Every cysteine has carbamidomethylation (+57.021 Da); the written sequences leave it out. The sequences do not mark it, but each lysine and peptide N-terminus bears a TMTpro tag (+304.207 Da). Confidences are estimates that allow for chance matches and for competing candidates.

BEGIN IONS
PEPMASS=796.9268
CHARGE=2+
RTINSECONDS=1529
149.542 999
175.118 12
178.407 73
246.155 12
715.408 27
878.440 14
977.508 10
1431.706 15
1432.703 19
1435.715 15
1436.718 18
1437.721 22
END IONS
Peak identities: y1 = 175.118, y2 = 246.155, y6 = 715.408, b5 = 878.440, b6 = 977.508
Hits:
  LEESDVLQEAR, probability 0.90
Modified residues: only the fixed ones
Chemical formula: C61[13C]7H114N16[15N]2O25
Calculated mass: 1591.8378 Da
Matched intensity: 6%
Measured neutral mass: 1591.839 Da

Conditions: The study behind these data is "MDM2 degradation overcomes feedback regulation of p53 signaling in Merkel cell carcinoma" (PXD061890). The sample was taken from Homo sapiens. For digestion, trypsin was used. Recorded with HCD fragmentation (instrument: Orbitrap Fusion Lumos).